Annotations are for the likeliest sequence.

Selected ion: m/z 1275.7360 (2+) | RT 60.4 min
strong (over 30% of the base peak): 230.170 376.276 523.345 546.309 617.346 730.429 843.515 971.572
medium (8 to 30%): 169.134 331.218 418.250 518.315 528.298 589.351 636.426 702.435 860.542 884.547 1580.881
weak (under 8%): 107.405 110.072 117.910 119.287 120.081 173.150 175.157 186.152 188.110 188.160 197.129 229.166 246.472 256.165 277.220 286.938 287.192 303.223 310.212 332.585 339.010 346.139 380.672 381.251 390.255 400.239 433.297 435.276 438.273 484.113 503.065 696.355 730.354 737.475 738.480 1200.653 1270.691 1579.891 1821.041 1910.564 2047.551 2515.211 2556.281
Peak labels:
- y1 +K[TMT6plex], 376.276
- y2 +F, 523.345
- y3 +I, 636.426
- y4 +T, 737.475
- y5 +F, 884.547
- y9, 1270.691
- y12 +PVL, 1579.891
- y14 +LQ, 1821.041
- b1 +[TMT6plex]-T, 331.218
- b2 +S, 418.250
- b3 +Q, 546.309
- b4 +A, 617.346
- b5 +I, 730.429
- b6 +L, 843.515
- b7 +Q, 971.572
- b2-H2O, 400.239
- b3-H2O, 528.298
- a1, 303.223
- a2, 390.255
- a3, 518.315
- a4, 589.351
- a5, 702.435
- PV-CO internal, 169.134
- PV internal, 197.129
- LAA internal, 256.165
- PVL internal, 310.212
- PVLA internal, 381.251
- LQPV internal, 438.273
- Imm-F, 120.081
- tag ion, 230.170
Hits:
  [TMT6plex]-TSQAILQPVLAAEDFTIFK[TMT6plex] (prob. 99%)
Mods: a TMT 6/10/11-plex tag on the N-terminus and a TMT 6/10/11-plex tag on K19
Calculated mass: 2549.4511 Da
Precursor error: +2.5 ppm
Source protein: Cilia- and flagella-associated protein 36 (Cfap36, Q8C6E0)
Position in protein: 92-110

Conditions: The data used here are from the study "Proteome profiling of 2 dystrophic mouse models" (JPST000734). The sample originates from Mus musculus. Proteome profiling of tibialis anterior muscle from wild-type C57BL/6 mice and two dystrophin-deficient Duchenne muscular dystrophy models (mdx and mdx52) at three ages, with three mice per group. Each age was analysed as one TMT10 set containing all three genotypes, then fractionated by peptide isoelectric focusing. Sample conditions: strain: C57BL/6 background; material: tibialis anterior muscle; health: mixed: healthy and Duchenne muscular dystrophy models; multiplexed genotypes: wild type, mdx, mdx52 (3 mice each); fraction: IEF fraction 45. The proteins had been digested by trypsin. Setup: Q Exactive, HCD.